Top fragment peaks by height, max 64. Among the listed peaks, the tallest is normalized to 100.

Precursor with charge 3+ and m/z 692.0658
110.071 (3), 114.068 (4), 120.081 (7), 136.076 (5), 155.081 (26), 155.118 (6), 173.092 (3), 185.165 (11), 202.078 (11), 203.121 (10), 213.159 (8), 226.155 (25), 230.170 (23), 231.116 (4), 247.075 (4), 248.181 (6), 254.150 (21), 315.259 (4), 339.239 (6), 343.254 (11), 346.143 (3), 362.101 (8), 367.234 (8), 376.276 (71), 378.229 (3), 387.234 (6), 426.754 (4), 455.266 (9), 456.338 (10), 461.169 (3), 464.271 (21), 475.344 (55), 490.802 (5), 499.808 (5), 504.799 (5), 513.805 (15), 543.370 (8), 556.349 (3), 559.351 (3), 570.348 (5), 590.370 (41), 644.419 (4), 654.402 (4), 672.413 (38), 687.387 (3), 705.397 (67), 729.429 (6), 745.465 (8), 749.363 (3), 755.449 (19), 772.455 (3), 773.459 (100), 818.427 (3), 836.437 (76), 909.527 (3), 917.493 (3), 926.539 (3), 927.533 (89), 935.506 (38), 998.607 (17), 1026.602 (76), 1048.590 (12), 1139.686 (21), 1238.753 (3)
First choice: [TMT6plex]-ILSETPGVIVMDN[Deamidated]VK[TMT6plex]
Confidence: near certain
Monoisotopic mass: 2073.1797 Da
Cleavages seen: 13 of 14
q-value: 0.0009
Source protein: Aspartate-semialdehyde dehydrogenase (asd, A0A0N1KS60)
Residues: 255-269
Neutral mass: 2073.176 Da
Residues whose order the peaks leave open: P6-G7
Matched peaks: 773.459 [b5]; 927.533 [b7]; 1026.602 [b8]; 836.437 [y5]; 376.276 [y1]; 705.397 [y4]; 475.344 [y2]; 590.370 [y3]; 672.413 [b4]; 935.506 [y6]; 155.081 [PG internal]; 230.170 [cleaved tag]; 1139.686 [b9]; 254.150 [PGV internal]; 755.449 [b5-H2O]; 998.607 [a8]; 1048.590 [y7]; 185.165 [VI-CO internal]; 343.254 [b1]; 203.121 [VM-CO internal]; 456.338 [b2]; 367.234 [PGVI internal]; 543.370 [b3]; 213.159 [VI internal]; 745.465 [a5]; 362.101 [MDN[Deamidated] internal]; 315.259 [a1]; 231.116 [VM internal]; 644.419 [a4]; 654.402 [b4-H2O]; 247.075 [MD internal]; 818.427 [y5-H2O]; 461.169 [VMDN[Deamidated] internal]; 917.493 [y6-H2O]; 909.527 [b7-H2O]; 687.387 [y4-H2O]; 1238.753 [b10]; 346.143 [VMD internal]

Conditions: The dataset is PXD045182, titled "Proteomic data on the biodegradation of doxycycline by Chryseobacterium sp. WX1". In terms of species, the sample is from Chryseobacterium sp. P567. The sample: strain: WX1; material: cells; time: 24 h; medium: doxycycline degradation medium. Digestion enzyme: trypsin. These are HCD spectra acquired on Orbitrap Exploris 480.